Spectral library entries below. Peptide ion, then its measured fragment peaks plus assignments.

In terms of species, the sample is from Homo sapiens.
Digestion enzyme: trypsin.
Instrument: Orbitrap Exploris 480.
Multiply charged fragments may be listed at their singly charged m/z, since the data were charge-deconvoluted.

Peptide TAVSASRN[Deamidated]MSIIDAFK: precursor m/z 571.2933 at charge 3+
[159.092,17]
[159.113,3] VS-CO internal
[171.113,3] AV internal
[173.092,100] b2
[173.129,5] SI-CO internal
[175.118,7]
[187.107,5] VS internal
[197.128,28]
[201.123,6] SI internal
[225.098,5]
[225.123,8]
[227.139,3]
[229.117,5] ID internal
[234.145,17]
[245.076,8]
[251.150,5]
[272.161,8] b3
[294.181,28] y2
[353.192,5]
[365.218,27] y3
[371.203,16]
[414.192,45]
[415.177,3]
[431.217,5]
[449.720,8]
[458.723,4]
[480.246,14] y4
[484.286,11]
[511.246,6]
[528.270,5]
[538.755,3]
[552.772,3]
[554.252,10]
[561.777,20]
[593.329,8] y5
[641.827,7] y11++
[671.368,11]
[677.345,16] y12++
[711.857,4] y13-H2O++
[720.861,89] y13++
[735.307,3]
[761.387,7] y14-H2O++
[770.395,92] y14++
[786.396,9]
[787.399,11]
[788.392,5] b8
[793.445,4] y7
[805.913,14] y15++
[834.374,4]
[848.392,9]
[907.422,3]
[916.441,8]
[947.464,9]
[961.478,5]
[989.467,5]
[1060.533,6]
[1076.502,23]
[1147.540,13]
[1175.573,22]
[1246.607,15]
[1266.612,5]
[1294.604,7]
[1365.676,5]
[1393.674,6]
Confidence: 0.95

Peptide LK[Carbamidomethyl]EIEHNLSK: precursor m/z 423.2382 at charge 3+
[141.102,92] b2-H2O++
[147.113,87] y1
[169.097,54]
[175.119,21]
[183.113,10]
[186.124,51]
[197.128,20]
[200.139,27] NL-CO internal
[211.108,11]
[215.139,47] EI-CO internal
[216.134,25] y2-H2O
[225.123,9] EI-H2O internal
[228.134,23] NL internal
[234.145,100] y2
[237.159,13]
[242.186,11]
[243.134,10] EI internal
[252.109,33] HN internal
[254.186,15]
[257.173,11]
[262.140,23]
[267.109,17] EH internal
[276.138,11]
[282.181,40] b2-NH3
[299.207,9] b2
[299.668,32] y5++
[315.167,10] K[Carbamidomethyl]E internal
[333.651,24]
[343.161,16]
[347.229,29] y3
[347.680,10]
[363.141,12] EHN-H2O internal
[365.194,17] HNL internal
[373.678,9]
[381.153,15] EHN internal
[385.544,11] y9+++
[389.674,17]
[390.223,17]
[404.222,34] b6++
[404.697,18]
[408.231,58]
[414.210,18]
[417.566,21] prec-NH3+++
[420.732,21] y7++
[428.250,32] b3
[438.732,12]
[444.245,12] y4-NH3
[461.243,39] b7++
[461.273,35] y4
[476.250,30] y8-H2O++
[485.254,24] y8++
[490.262,18]
[491.224,10]
[517.784,10] b8++
[555.301,11]
[577.812,48] y9++
[598.331,31] y5
[605.266,23]
[623.279,17]
[670.377,18] b5
[694.352,9]
[718.361,11]
[727.373,28] y6
[840.458,10] y7
Confidence: 0.90

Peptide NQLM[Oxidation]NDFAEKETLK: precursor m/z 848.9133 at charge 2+
[180.102,8]
[184.072,3]
[198.087,3]
[209.056,8]
[215.114,4] a2
[226.082,31] b2-NH3
[234.145,4]
[243.109,100] b2
[246.181,4]
[260.197,12] y2
[261.127,3] LM[Oxidation] internal
[293.161,4]
[311.171,4]
[321.155,3]
[338.182,3] b3-H2O
[339.166,9] b3-NH3
[356.193,37] b3
[361.244,16] y3
[377.112,3] M[Oxidation]ND internal
[472.277,5] y4-H2O
[490.196,4] LM[Oxidation]ND internal
[490.287,13] y4
[503.228,10] b4
[618.382,17] y5
[646.864,3]
[671.321,7] y11++
[695.864,11] y12-CH4SO++
[719.342,3]
[727.863,27] y12++
[732.297,5] b6
[747.425,11] y6
[751.383,4]
[764.884,3]
[782.881,4] y13-H2O++
[783.378,8] y13-NH3++
[791.890,5] y13++
[796.884,8]
[799.398,7]
[808.402,13]
[816.915,55] prec-CH4SO++
[818.462,16] y7
[819.454,4]
[822.883,4]
[831.395,13]
[834.356,3]
[839.909,8] prec-H2O++
[840.401,29] prec-NH3++
[842.771,3]
[965.530,24] y8
[1080.559,15] y9
[1176.588,4] y10-H2O
[1177.575,7] y10-NH3
[1194.600,39] y10
[1260.616,4]
[1277.636,26] y11-CH4SO
[1323.621,4] y11-H2O
[1324.617,4] y11-NH3
[1336.583,4] b11
[1341.636,35] y11
[1390.721,18] y12-CH4SO
[1437.661,5]
[1438.647,3]
[1454.719,26] y12
[1550.719,3] b13
Confidence: 0.99

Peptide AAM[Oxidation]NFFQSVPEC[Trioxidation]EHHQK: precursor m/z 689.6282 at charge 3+
[159.113,2]
[175.119,10]
[187.144,2]
[198.087,4]
[199.108,14]
[227.103,17]
[258.144,2] y2-NH3
[262.086,3]
[276.134,3]
[290.117,2] b3
[310.140,2]
[328.150,9]
[338.182,3]
[345.156,4]
[345.225,6]
[357.250,2]
[402.181,2]
[403.182,2] HHQ internal
[404.158,2] b4
[409.154,3] M[Oxidation]NF internal
[412.230,5] y3
[448.192,2]
[461.255,3]
[503.257,4]
[506.207,2]
[528.214,22] y8++
[534.201,2] b5-NH3
[547.272,7]
[549.289,9] y4
[551.227,5] b5
[556.265,3]
[574.339,6]
[576.309,3]
[580.321,5]
[624.383,3]
[625.386,27]
[640.828,2]
[648.337,6]
[648.834,7]
[656.346,15]
[656.847,58]
[657.348,100]
[661.316,3]
[671.346,2]
[678.333,3] y5
[680.346,6]
[693.404,4]
[698.298,2] b6
[781.256,4] PEC[Trioxidation]EHH internal
[822.448,8]
[829.326,9] y6
[909.316,3]
[929.488,2]
[930.490,3]
[937.474,11]
[957.484,2]
[958.369,2] y7
[958.487,4]
[1023.512,2]
[1037.413,3] y8-H2O
[1050.559,5]
[1055.421,37] y8
[1151.606,13]
[1280.649,5]
Confidence: 0.90